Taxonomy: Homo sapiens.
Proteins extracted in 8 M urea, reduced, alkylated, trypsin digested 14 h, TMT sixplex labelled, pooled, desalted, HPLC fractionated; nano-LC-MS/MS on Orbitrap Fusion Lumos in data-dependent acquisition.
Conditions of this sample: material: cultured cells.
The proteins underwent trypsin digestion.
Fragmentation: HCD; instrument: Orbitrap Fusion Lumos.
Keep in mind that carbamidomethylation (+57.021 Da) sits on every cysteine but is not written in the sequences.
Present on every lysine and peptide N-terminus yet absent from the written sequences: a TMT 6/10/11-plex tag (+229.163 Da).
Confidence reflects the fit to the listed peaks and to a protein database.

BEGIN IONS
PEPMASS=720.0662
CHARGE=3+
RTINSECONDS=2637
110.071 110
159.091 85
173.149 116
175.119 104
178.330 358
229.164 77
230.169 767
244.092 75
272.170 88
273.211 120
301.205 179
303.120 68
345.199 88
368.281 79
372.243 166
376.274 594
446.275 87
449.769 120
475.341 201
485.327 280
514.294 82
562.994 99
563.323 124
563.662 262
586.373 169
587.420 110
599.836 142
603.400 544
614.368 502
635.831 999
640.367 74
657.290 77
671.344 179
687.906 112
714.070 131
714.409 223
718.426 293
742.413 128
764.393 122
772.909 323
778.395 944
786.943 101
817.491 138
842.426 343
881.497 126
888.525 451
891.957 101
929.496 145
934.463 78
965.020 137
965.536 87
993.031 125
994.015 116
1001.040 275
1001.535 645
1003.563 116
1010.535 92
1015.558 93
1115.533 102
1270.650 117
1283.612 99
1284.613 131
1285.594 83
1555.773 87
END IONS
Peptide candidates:
- AALEQREQDAVDQVK (confidence 99%)
Modifications: only the fixed ones | Precursor error: -1.3 ppm | Explained intensity: 66% | Backbone bonds with an ion: 13 of 14 | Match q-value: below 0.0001 | Organism: Homo sapiens | Residues whose order the peaks leave open: Q5-R6
Fragment annotation: y1 +K at 376.274 | y2 +V at 475.341 | y3 +Q at 603.400 | y4 +D at 718.426 | y5 +V at 817.491 | y6 +A at 888.525 | y7 +D at 1003.563 | y11 2+ at 772.909 | y14 2+ +ALE at 929.496 | b1 +A at 301.205 | b2 +A at 372.243 | b3 +L at 485.327 | b4 +E at 614.368 | b6 2+ +QR at 449.769 | b7 2+ +E at 514.294 | b9 +QD at 1270.650 | b9 2+ at 635.831 | b10 2+ +A at 671.344 | b12 +VD at 1555.773 | b12 2+ at 778.395 | b13 2+ +Q at 842.426 | b14 2+ +V at 891.957 | y3-NH3 at 586.373 | y11-NH3 2+ at 764.393 | b6-NH3 at 881.497 | b7-NH3 at 1010.535 | a1 at 273.211 | precursor-H2O 3+ at 714.070 | internal QD at 244.092 | cleaved tag at 230.169 | precursor-H2O 3+ iso1 at 714.409